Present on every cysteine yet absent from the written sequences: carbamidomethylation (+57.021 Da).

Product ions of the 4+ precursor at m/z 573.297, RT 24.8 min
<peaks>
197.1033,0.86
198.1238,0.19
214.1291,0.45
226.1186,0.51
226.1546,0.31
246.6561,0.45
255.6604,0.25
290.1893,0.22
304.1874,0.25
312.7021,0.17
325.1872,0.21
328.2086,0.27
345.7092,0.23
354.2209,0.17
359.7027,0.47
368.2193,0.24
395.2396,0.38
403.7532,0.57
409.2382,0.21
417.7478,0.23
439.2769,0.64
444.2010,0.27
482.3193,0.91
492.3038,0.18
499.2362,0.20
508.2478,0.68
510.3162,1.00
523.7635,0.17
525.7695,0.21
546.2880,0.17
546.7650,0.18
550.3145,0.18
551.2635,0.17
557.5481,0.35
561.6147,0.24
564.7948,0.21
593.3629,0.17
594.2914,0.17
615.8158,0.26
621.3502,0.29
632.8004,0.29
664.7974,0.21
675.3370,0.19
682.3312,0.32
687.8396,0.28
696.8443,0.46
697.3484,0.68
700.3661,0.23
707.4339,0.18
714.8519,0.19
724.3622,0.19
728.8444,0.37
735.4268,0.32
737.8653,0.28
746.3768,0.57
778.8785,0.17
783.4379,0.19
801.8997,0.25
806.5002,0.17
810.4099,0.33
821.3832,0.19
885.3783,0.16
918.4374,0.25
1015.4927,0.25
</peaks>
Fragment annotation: y7 885.38, y12^2 728.84, y15^3 +PQV 594.29, b2 +GR 214.13, b4 +PK 439.28, b5 +A 510.32, b5^2 255.66, b6^2 +P 304.19, b7 +Q 735.43, b7^2 368.22, b8^2 +V 417.75, y7-CH4SO 821.38, y8-CH4SO 918.44, y9-CH4SO 1015.49, y12-CH4SO^2 696.84, b2-NH3 197.10, b5-H2O 492.30, b5-H2O^2 246.66, b7-NH3^2 359.70, b8-NH3^2 409.24, a5 482.32, a7 707.43, internal PQV 325.19, y12-CH4SO^2 iso1 697.35
Top candidate: GRPKAPQVYTIPPPKEQM(+15.99)AK + a calcium ion in place of two protons (+37.947 Da) (site open)
Posterior probability: 40%
Other candidates: none close

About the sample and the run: organism=Homo sapiens. Sample conditions: strain: HUDEP-2. Proteins were subjected to digestion with trypsin. Instrument = Q Exactive; fragmentation = HCD.